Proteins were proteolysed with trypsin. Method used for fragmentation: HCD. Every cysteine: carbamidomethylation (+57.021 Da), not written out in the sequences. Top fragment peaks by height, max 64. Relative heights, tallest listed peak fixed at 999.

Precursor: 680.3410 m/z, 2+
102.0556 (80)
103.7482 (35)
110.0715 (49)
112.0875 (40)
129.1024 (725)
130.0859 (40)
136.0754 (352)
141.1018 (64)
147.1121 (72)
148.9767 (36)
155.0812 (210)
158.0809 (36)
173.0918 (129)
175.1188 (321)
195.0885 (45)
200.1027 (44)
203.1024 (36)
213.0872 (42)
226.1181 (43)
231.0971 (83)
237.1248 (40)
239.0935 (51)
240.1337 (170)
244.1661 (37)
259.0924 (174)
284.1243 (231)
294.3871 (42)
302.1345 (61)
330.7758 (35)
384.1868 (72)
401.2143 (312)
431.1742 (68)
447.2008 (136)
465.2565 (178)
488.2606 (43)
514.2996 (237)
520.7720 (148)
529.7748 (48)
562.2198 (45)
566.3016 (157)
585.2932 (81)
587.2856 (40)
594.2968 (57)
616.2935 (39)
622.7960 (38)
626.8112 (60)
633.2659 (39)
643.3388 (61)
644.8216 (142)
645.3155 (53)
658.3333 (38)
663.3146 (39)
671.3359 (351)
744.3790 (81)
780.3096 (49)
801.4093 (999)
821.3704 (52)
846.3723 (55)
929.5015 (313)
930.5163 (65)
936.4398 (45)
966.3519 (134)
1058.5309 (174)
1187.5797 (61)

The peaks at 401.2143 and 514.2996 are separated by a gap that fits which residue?
The spacing comes out at 113.0853. That corresponds to leucine or isoleucine (L/I), residue mass 113.0841.

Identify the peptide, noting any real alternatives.
1. ATEEKGTELPER | 0.99

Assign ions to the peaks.
Imm-E: 102.0556
Imm-R-NH3: 112.0875
b2-H2O: 155.0812
b2: 173.0918
y1: 175.1188
internal-TE-CO: 203.1024
internal-TE-H2O: 213.0872
internal-TE: 231.0971
internal-EE: 259.0924
b3-H2O: 284.1243
b3: 302.1345
y3-NH3: 384.1868
y3: 401.2143
b4: 431.1742
y8++: 465.2565
y4: 514.2996
y9-H2O++: 520.7720
y9++: 529.7748
y10-H2O++: 585.2932
y10++: 594.2968
b6: 616.2935
y5: 643.3388
y11++: 644.8216
p-H2O++: 671.3359
y6: 744.3790
y7: 801.4093
b8: 846.3723
y8: 929.5015
y9: 1058.5309
y10: 1187.5797

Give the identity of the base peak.
The peak at m/z 801.4093 is y7: the last 7 residues (GTELPER), charge 1+.

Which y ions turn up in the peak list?
y1, y3, y4, y5, y6, y7, y8, y9, y10 and y11.

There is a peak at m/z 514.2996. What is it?
m/z 514.2996 = y4; the last 4 residues (LPER), charge 1+.